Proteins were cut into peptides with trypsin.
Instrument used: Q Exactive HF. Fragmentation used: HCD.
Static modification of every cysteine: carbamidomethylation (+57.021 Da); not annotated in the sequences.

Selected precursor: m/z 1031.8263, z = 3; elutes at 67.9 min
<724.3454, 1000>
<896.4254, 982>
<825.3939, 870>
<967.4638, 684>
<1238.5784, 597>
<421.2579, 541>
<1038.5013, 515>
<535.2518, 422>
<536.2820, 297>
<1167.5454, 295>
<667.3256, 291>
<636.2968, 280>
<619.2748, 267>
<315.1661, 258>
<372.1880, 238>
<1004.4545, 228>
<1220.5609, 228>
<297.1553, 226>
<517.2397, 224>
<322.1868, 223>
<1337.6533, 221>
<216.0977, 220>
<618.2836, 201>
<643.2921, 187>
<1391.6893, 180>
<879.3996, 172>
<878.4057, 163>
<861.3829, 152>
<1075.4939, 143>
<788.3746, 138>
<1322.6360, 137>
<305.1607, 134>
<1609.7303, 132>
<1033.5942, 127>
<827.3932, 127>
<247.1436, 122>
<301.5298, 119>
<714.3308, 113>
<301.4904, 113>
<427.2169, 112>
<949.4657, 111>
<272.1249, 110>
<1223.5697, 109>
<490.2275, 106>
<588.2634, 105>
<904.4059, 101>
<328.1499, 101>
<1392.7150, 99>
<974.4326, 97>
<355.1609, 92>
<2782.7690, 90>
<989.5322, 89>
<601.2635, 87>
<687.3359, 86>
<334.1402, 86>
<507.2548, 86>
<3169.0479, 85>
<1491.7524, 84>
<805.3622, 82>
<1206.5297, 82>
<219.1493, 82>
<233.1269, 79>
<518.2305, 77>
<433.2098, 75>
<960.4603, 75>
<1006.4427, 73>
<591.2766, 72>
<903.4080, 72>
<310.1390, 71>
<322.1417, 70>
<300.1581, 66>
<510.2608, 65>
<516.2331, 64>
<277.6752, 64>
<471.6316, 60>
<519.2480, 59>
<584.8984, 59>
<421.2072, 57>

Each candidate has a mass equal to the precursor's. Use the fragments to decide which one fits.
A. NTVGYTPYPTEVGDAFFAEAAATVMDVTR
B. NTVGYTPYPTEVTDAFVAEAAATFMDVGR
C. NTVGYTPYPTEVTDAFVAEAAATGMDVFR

C

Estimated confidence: confident, 99%
Assigned peaks: y6 724.3454 | b8 896.4254 | y7 825.3939 | y9 967.4638 | y12 1238.5784 | y3 421.2579 | y10 1038.5013 | b5 535.2518 | y4 536.2820 | y11 1167.5454 | y5 667.3256 | b6 636.2968 | b6-NH3 619.2748 | b3 315.1661 | b4 372.1880 | y12-H2O 1220.5609 | b3-H2O 297.1553 | b5-H2O 517.2397 | y2 322.1868 | y13 1337.6533 | b2 216.0977 | b6-H2O 618.2836 | int(PTEVTD) 643.2921 | b8-NH3 879.3996 | b8-H2O 878.4057 | b12 1322.6360 | y2-NH3 305.1607 | b15 1609.7303 | y16-NH3²⁺ 827.3932 | int(FV) 247.1436 | int(PTEV) 427.2169 | y9-H2O 949.4657 | int(AEA) 272.1249 | b11 1223.5697 | int(PYPTE) 588.2634 | int(PTE) 328.1499 | b4-NH3 355.1609 | int(PYPTEV) 687.3359 | int(DAF) 334.1402 | a5 507.2548 | b11-NH3 1206.5297 | int(FV-CO) 219.1493 | b5-NH3 518.2305 | int(DAFV) 433.2098 | int(PTE-H2O) 310.1390 | int(GYT) 322.1417 | int(VAE) 300.1581 | int(TVGY) 421.2072